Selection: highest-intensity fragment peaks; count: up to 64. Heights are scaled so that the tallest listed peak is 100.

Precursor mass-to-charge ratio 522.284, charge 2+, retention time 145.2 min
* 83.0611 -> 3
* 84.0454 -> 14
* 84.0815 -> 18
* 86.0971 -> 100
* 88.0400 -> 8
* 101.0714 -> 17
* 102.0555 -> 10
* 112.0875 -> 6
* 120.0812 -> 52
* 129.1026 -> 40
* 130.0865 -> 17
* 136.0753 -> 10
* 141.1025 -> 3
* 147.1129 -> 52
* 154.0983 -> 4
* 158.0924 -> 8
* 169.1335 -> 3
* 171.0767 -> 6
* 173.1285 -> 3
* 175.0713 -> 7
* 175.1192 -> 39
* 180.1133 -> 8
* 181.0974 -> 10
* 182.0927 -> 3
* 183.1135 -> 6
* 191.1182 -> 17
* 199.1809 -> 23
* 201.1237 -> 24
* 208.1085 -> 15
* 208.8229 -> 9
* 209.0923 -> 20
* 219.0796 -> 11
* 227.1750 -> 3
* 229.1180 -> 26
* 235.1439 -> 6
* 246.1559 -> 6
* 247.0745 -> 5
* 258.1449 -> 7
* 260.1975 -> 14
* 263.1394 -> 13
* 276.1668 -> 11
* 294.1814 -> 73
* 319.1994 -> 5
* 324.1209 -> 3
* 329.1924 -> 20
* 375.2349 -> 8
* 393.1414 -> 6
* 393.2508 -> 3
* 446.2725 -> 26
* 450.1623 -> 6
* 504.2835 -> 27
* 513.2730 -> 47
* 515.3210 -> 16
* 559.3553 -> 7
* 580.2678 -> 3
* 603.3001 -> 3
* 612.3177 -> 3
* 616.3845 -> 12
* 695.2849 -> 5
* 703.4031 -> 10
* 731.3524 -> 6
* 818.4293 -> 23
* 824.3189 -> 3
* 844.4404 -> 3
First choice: QPDSGIASIR - 99%
Molecular formula: C43H74N14O16 | Theoretical neutral mass: 1042.5407 Da | Explained intensity: 38% | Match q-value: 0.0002 | Source protein: Dolichyl-diphosphooligosaccharide--protein glycosyltransferase subunit 1 (RPN1, A0ABI7X044) | Residues: 269-278 | Taxon: Felis catus | Precursor neutral mass: 1042.553 Da | Order taken from the database: Q1-P2, S8-I9
Ion assignments:
* 83.0611 -> 3 [none]
* 84.0454 -> 14 [imm. Q-NH3]
* 84.0815 -> 18 [none]
* 86.0971 -> 100 [imm. L/I]
* 88.0400 -> 8 [imm. D]
* 101.0714 -> 17 [a1]
* 102.0555 -> 10 [none]
* 112.0875 -> 6 [imm. R-NH3]
* 120.0812 -> 52 [none]
* 129.1026 -> 40 [none]
* 130.0865 -> 17 [none]
* 136.0753 -> 10 [none]
* 141.1025 -> 3 [none]
* 147.1129 -> 52 [none]
* 154.0983 -> 4 [none]
* 158.0924 -> 8 [y1-NH3]
* 169.1335 -> 3 [none]
* 171.0767 -> 6 [none]
* 173.1285 -> 3 [none]
* 175.0713 -> 7 [none]
* 175.1192 -> 39 [y1]
* 180.1133 -> 8 [none]
* 181.0974 -> 10 [none]
* 182.0927 -> 3 [none]
* 183.1135 -> 6 [none]
* 191.1182 -> 17 [none]
* 199.1809 -> 23 [none]
* 201.1237 -> 24 [none]
* 208.1085 -> 15 [b2-H2O]
* 208.8229 -> 9 [none]
* 209.0923 -> 20 [b2-NH3]
* 219.0796 -> 11 [none]
* 227.1750 -> 3 [none]
* 229.1180 -> 26 [none]
* 235.1439 -> 6 [none]
* 246.1559 -> 6 [none]
* 247.0745 -> 5 [none]
* 258.1449 -> 7 [internal-SGI]
* 260.1975 -> 14 [none]
* 263.1394 -> 13 [none]
* 276.1668 -> 11 [none]
* 294.1814 -> 73 [none]
* 319.1994 -> 5 [none]
* 324.1209 -> 3 [b3-NH3]
* 329.1924 -> 20 [none]
* 375.2349 -> 8 [y3]
* 393.1414 -> 6 [none]
* 393.2508 -> 3 [none]
* 446.2725 -> 26 [y4]
* 450.1623 -> 6 [none]
* 504.2835 -> 27 [none]
* 513.2730 -> 47 [precursor-H2O++]
* 515.3210 -> 16 [none]
* 559.3553 -> 7 [y5]
* 580.2678 -> 3 [b6-H2O]
* 603.3001 -> 3 [none]
* 612.3177 -> 3 [none]
* 616.3845 -> 12 [y6]
* 695.2849 -> 5 [none]
* 703.4031 -> 10 [y7]
* 731.3524 -> 6 [none]
* 818.4293 -> 23 [y8]
* 824.3189 -> 3 [none]
* 844.4404 -> 3 [none]

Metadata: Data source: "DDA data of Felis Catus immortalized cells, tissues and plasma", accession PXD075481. The sample is from Felis catus. The sample: material: brain tissue; health: healthy. Digestion: trypsin. Mass spectrometer Q Exactive HF, fragmentation HCD.